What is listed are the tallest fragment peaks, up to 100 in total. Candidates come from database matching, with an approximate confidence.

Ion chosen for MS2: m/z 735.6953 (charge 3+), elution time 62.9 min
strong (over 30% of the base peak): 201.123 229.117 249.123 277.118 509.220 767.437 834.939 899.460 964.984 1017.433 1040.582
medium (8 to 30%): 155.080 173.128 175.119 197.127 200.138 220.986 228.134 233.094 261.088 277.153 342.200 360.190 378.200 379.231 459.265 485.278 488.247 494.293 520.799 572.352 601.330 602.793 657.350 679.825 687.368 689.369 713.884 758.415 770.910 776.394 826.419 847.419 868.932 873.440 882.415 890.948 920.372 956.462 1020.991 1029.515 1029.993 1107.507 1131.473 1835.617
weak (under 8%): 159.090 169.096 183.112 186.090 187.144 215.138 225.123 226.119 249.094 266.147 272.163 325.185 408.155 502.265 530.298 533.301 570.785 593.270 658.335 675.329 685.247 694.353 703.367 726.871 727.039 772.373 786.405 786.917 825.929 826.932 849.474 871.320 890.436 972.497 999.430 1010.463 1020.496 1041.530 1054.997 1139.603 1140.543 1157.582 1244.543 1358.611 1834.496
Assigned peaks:
175.119,y(1)
459.265,y(4)
572.352,y(5)
687.368,y(6)
758.415,y(7)
873.440,y(8)
972.497,y(9)
1029.515,y(10)
1157.582,y(11)
657.350,y(12)++
713.884,y(13)++
770.910,y(14)++
834.939,y(15)++
899.460,y(16)++
964.984,y(17)++
277.118,b(2)
408.155,b(3)
1140.543,y(11)-NH3
570.785,y(11)-NH3++
825.929,y(15)-H2O++
826.419,y(15)-NH3++
890.948,y(16)-NH3++
956.462,y(17)-NH3++
1020.496,y(18)-H2O++
1020.991,y(18)-NH3++
249.123,a(2)
200.138,internal NL-CO
201.123,internal DI-CO
228.134,internal NL
229.117,internal DI
233.094,internal EM-CO
261.088,internal EM
Possible peptides:
1. FEMEQNLRQGVDADINGLR - 99%
Mods: none | Precursor error: -0.2 ppm | Matched intensity: 51% | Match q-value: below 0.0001 | From protein: Keratin, type I cytoskeletal 9 (KRT9, P35527) | Protein positions: 243-261 | Organism: Homo sapiens | Order not shown by the fragments: F1-E2, N16-L18

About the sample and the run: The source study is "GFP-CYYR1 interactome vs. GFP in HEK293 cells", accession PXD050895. The material is from Homo sapiens. Recorded for this sample: strain: HEK293; material: cell lysate; extract: GFP-Trap affinity pull-down. Protein digestion was performed with trypsin. The fragmentation method was HCD, and the measurements were made on Q Exactive HF-X.